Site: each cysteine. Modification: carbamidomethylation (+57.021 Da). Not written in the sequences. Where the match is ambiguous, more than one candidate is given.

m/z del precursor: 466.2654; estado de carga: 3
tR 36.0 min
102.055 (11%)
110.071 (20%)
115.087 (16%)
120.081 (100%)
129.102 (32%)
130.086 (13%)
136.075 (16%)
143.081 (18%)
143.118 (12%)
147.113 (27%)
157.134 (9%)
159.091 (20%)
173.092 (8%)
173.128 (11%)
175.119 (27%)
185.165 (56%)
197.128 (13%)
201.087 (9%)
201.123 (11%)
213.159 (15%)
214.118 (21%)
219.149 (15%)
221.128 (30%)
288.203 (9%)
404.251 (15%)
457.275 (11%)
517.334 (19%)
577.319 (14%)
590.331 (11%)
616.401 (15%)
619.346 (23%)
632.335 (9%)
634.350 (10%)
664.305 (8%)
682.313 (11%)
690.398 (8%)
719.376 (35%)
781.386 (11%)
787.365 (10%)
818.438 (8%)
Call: LSHAN[+0.9840]SAVVLSAVK (strong, 85%)
Formula: C61H105N17O20; Theoretical neutral mass: 1395.7722 Da; Backbone bonds with an ion: 6 of 13; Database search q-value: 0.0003; Measured neutral mass: 1395.774 Da; Order taken from the database: L1-S2, H3-A7, S11-V13
Marked peaks: 147.113 y1, 404.251 y4, 517.334 y5, 616.401 y6, 201.123 b2, 682.313 b7, 781.386 b8, 129.102 y1-H2O, 130.086 y1-NH3, 664.305 b7-H2O, 173.128 a2, 110.071 H immonium

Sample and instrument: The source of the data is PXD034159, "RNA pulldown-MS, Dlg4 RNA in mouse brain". The sample material stems from Mus musculus. Conditions of this sample: material: brain lysate; extract: RNA pulldown eluate (biotin elution). Proteins were digested with trypsin. The experiment used Q Exactive HF as its mass spectrometer.